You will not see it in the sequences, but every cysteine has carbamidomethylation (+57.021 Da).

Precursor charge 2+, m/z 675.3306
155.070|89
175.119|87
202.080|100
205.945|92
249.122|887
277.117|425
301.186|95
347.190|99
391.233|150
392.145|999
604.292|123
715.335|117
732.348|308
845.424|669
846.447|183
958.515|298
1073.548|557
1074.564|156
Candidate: FEDLLQEQAEK
Certainty: 0.99
Precursor error: -3.3 ppm
Share of listed intensity explained: 82%
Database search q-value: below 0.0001
Source protein: Recombination-associated protein RdgC (rdgC, Q9HYX7)
Location: 255-265
Taxon: Pseudomonas aeruginosa
Observed mass: 1348.647 Da
Stretches of unproven order: F1-E2, E7-Q8, A9-K11
Marked peaks:
155.070|89 ?
175.119|87 ?
202.080|100 ?
205.945|92 ?
249.122|887 a2
277.117|425 b2
301.186|95 ?
347.190|99 y3
391.233|150 ?
392.145|999 b3
604.292|123 y5
715.335|117 y6-NH3
732.348|308 y6
845.424|669 y7
846.447|183 ?
958.515|298 y8
1073.548|557 y9
1074.564|156 ?

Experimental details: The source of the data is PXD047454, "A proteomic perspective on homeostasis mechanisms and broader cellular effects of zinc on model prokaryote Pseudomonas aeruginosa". The sample was taken from Pseudomonas aeruginosa PAO1. Experimental condition: material: cells; medium: M9 minimal medium; time: 16 h (mid-log phase). Peptides were generated by digestion with trypsin. MS instrument: Q Exactive.